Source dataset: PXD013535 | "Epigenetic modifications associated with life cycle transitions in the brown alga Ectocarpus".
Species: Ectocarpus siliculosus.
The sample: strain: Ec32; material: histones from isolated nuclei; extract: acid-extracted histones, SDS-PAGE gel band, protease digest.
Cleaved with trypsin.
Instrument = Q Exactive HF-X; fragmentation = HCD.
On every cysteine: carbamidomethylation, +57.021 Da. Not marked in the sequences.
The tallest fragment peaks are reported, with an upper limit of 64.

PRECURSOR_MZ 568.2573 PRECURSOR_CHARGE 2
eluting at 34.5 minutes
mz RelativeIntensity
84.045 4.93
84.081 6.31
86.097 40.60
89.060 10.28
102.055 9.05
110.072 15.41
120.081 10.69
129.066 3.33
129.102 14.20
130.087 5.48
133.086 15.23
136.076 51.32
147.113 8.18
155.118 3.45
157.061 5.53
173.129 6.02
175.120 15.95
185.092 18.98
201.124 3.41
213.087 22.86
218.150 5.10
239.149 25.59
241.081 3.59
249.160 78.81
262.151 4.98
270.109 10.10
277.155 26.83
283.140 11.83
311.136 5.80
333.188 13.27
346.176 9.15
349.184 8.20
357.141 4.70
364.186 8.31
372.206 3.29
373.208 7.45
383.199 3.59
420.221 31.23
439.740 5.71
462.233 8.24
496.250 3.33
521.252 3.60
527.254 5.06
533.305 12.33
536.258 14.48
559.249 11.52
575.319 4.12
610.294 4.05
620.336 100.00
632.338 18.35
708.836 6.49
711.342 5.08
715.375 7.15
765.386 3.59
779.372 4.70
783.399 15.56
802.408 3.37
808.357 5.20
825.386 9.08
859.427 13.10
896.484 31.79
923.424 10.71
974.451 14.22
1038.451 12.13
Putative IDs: {"PDGSM[Oxidation]GLEASR": 0.99}
Precursor error: +2.2 ppm
Cleavages seen: 10 of 10
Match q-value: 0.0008
Protein match: Voltage dependent anion channel (VDAC, D8LG27)
Location: 121-131
Protein's organism: Ectocarpus siliculosus
Order not fixed by the main ion series: none
What each peak is: 86.097 = imm L/I, 213.087 = b2, 185.092 = a2, 632.338 = y6, 175.120 = y1, 536.258 = precursor-CH4SO^2+, 974.451 = y10-CH4SO, 333.188 = y3, 859.427 = y9-CH4SO, 1038.451 = y10, 559.249 = precursor-H2O^2+, 923.424 = y9, 270.109 = b3, 102.055 = imm E, 462.233 = y4, 715.375 = y7-CH4SO, 262.151 = y2, 84.045 = imm E-H2O, 779.372 = y7, 357.141 = b4, 575.319 = y5, 802.408 = y8-CH4SO